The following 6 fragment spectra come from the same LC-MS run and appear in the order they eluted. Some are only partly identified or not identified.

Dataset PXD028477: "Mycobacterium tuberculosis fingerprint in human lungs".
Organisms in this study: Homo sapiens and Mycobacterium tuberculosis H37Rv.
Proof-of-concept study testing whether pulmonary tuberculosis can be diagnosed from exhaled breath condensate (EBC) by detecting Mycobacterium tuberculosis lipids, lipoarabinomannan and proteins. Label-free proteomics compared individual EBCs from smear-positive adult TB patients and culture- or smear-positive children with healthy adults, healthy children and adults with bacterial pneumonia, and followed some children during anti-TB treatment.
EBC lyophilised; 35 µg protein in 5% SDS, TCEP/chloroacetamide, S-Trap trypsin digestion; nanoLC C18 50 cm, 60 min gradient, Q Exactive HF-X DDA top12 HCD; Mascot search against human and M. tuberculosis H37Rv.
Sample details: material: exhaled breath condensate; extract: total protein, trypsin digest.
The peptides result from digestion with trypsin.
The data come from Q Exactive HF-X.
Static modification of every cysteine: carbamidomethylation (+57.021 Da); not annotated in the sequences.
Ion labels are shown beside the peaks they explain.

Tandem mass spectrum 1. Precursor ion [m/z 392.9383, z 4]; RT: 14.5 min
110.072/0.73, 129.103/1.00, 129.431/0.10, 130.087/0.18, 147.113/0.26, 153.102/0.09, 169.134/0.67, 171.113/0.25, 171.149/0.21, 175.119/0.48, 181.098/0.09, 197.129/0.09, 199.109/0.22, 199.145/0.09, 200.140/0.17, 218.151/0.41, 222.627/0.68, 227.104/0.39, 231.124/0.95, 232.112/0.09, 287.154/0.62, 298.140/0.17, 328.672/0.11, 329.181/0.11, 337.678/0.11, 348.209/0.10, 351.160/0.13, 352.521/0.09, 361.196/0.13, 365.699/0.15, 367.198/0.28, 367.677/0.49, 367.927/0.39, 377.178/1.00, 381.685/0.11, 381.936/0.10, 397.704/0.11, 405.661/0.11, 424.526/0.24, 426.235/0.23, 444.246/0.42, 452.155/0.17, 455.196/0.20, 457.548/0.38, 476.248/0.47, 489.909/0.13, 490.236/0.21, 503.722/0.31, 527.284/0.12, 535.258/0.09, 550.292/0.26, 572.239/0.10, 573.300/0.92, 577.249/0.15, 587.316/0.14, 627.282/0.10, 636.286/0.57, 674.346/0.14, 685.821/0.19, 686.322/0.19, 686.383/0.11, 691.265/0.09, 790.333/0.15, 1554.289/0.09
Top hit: unassigned
Precursor neutral mass: 1567.724 Da

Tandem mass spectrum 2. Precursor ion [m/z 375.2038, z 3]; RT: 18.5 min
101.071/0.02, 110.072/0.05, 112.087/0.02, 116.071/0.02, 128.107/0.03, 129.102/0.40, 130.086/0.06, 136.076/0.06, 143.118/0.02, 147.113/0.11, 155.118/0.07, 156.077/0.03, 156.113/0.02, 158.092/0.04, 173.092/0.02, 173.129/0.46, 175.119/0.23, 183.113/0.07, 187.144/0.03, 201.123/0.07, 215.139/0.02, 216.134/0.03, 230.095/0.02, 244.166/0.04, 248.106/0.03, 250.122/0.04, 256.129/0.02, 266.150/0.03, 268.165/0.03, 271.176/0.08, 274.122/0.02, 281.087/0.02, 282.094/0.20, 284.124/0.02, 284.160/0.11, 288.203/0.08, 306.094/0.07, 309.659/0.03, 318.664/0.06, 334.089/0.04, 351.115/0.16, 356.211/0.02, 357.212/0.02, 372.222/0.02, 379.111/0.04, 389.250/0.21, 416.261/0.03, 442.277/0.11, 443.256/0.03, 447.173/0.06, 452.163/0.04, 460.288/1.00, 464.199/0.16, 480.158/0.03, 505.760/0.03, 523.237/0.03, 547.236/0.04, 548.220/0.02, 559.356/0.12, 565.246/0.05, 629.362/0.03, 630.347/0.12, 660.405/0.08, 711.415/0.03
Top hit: no confident match
Precursor neutral mass: 1122.590 Da

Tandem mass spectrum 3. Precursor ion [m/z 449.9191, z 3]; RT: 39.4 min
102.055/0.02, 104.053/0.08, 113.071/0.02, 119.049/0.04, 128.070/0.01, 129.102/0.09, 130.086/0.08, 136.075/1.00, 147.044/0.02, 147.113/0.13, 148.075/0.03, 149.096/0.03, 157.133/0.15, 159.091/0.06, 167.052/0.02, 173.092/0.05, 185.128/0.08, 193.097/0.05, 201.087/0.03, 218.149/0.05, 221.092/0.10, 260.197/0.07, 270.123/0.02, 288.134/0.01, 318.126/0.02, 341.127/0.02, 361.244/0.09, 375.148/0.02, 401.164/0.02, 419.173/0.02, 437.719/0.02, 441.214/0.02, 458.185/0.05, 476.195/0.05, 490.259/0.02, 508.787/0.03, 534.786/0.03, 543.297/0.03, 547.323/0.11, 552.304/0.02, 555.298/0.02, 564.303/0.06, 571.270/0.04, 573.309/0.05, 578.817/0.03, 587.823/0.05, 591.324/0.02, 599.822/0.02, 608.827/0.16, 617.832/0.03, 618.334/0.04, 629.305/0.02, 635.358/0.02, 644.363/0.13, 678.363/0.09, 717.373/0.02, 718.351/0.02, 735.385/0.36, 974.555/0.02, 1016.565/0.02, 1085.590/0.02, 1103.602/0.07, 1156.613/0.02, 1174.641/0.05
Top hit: no confident match
Precursor neutral mass: 1346.735 Da

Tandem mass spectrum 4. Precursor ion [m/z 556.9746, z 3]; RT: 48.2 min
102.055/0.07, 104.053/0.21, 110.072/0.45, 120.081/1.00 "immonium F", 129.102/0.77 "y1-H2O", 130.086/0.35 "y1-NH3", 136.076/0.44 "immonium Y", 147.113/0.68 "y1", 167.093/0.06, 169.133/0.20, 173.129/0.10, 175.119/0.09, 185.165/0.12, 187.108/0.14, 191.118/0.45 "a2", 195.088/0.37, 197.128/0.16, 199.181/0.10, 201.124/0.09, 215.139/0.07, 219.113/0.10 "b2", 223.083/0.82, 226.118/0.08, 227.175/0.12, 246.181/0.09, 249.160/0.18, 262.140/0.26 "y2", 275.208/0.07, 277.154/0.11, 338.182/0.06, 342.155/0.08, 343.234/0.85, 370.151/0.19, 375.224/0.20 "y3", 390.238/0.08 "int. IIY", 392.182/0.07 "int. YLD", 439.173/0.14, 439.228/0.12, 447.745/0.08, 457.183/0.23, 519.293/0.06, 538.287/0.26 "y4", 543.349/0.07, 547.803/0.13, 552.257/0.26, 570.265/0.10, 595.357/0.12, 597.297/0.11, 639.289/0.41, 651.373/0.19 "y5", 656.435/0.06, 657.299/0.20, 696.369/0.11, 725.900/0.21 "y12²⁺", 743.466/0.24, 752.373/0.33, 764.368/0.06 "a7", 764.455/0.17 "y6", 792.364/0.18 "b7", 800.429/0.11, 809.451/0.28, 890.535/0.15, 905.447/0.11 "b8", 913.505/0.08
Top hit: AFSDRNTLIIYLDK
Match confidence: fairly confident
Lower-ranked matches: none close
Formula: C76H121N19O23
Precursor mass error: +8.2 ppm
Cleavages seen: 8 of 13
Protein match: Complement C3 (C3, P01024)
Precursor neutral mass: 1667.902 Da

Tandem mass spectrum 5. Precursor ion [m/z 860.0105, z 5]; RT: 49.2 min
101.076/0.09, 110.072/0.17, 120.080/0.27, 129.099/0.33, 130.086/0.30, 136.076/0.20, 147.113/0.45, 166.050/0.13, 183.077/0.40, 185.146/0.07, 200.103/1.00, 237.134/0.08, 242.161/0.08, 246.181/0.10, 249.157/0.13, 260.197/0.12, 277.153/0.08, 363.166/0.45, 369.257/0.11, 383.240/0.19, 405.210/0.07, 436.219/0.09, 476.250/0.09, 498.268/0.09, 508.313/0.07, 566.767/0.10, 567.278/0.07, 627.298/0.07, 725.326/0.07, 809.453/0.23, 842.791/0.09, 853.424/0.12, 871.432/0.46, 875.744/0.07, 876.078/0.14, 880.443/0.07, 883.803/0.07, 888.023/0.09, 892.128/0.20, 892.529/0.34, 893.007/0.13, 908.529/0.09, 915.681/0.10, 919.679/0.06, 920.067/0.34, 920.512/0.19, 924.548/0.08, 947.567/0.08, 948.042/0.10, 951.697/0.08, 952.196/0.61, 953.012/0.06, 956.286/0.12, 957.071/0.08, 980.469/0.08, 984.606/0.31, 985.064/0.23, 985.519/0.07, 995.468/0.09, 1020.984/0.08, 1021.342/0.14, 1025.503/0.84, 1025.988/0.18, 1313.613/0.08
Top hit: no confident match
Precursor neutral mass: 4295.016 Da

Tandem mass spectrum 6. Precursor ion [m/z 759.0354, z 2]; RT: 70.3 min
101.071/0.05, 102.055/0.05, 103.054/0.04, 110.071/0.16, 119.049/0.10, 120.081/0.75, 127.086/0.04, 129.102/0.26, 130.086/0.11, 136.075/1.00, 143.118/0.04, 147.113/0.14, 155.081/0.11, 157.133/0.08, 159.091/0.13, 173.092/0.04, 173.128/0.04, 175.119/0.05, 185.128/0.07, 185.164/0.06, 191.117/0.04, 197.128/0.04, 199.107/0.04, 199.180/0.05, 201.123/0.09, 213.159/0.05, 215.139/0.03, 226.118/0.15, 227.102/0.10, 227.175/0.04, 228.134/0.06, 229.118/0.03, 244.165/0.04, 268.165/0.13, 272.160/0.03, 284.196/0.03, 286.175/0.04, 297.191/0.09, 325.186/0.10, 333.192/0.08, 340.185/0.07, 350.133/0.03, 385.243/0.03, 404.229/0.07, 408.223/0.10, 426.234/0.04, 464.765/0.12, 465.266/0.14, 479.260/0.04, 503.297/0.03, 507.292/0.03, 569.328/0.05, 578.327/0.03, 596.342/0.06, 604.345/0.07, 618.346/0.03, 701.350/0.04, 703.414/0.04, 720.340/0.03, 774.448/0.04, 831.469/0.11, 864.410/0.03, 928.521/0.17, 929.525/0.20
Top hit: unknown
Precursor neutral mass: 1516.056 Da